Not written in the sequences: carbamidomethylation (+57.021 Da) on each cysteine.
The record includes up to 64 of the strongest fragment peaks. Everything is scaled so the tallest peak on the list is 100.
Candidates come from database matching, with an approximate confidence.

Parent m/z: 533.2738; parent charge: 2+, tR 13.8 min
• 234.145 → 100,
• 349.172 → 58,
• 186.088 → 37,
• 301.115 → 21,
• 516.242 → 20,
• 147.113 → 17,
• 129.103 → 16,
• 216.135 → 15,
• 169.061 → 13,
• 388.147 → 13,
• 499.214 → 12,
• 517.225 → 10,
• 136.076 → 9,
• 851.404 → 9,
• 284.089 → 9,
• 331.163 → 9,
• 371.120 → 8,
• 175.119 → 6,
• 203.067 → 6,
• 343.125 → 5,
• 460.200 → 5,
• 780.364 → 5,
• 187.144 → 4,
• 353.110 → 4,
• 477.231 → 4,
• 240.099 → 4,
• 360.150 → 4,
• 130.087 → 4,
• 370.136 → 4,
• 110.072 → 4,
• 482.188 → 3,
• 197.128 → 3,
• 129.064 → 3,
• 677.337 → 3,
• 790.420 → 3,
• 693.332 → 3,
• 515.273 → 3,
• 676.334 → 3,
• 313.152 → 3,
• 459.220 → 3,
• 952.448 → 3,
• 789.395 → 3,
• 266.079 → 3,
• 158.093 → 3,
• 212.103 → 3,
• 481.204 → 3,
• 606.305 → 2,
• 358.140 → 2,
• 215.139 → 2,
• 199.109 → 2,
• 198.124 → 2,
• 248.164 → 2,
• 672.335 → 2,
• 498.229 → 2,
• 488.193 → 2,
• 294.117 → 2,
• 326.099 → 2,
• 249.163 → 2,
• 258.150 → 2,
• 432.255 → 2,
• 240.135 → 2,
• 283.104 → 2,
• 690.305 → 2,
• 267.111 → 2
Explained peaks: 175.119 y1 +R, 606.305 y5, 693.332 y6 +S, 780.364 y7 +S, 851.404 y8 +A, 952.448 y9 +T, 215.139 b2 +LT, 158.093 y1-NH3, 197.128 b2-H2O, 187.144 a2
Assignment: LTASSTCGLR (fairly confident)
Mods: only the fixed ones
Chemical formula: C42H76N14O16S
Theoretical neutral mass: 1064.5284 Da
Precursor error: +4.3 ppm
Backbone bonds with an ion: 6 of 9
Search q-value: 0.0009
Precursor neutral mass: 1064.533 Da
Order taken from the database: T6-L9

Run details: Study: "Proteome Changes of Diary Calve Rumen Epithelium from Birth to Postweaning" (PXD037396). The origin of the sample is Bos taurus. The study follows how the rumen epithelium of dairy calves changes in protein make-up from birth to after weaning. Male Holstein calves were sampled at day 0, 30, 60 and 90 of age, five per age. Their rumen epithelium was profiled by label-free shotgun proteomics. Conditions of this sample: strain: Holstein; material: rumen epithelium. Cleavage enzyme: trypsin. The instrument in this experiment was Q Exactive HF; ions were fragmented by HCD.